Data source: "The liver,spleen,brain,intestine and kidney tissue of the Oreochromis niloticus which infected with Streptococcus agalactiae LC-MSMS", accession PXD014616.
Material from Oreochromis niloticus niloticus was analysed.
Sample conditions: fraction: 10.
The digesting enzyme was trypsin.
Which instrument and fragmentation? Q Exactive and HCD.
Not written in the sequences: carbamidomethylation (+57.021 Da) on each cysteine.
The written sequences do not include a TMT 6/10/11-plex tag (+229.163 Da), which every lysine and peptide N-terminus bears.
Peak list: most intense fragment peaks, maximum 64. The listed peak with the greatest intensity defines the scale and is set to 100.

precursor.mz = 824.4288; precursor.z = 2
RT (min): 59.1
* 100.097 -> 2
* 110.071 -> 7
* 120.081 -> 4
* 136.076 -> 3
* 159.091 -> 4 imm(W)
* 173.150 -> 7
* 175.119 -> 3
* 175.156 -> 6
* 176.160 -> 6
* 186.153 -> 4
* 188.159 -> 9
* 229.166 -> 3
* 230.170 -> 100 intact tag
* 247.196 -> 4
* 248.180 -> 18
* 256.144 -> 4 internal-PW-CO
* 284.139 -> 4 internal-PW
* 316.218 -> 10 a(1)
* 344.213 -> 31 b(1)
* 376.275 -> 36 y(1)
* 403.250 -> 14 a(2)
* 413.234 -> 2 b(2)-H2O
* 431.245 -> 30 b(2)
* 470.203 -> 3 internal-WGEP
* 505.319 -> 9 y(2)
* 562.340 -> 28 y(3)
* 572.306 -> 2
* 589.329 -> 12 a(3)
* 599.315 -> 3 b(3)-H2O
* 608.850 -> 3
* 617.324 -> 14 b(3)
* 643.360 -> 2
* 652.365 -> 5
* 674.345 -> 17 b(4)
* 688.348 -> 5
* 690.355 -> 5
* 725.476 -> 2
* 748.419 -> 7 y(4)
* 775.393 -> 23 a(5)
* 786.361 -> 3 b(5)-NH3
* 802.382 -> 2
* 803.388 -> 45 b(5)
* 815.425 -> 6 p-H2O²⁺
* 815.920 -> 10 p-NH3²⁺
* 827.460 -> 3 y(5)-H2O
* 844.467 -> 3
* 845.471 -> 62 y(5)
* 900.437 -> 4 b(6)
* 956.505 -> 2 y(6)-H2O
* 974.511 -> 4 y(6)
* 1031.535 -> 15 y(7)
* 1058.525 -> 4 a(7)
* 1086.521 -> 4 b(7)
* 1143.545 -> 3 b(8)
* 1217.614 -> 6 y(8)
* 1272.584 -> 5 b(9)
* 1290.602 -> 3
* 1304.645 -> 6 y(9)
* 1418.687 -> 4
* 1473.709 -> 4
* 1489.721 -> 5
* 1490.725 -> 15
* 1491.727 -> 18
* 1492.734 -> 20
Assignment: NSWGEPWGEK (0.99)
Modified residues: only the fixed ones
Molecular formula: C70[13C]8H112N16[15N]2O21
Bonds covered: 9 of 9
Source protein: Cathepsin Z (CTSZ, A0A669DE61)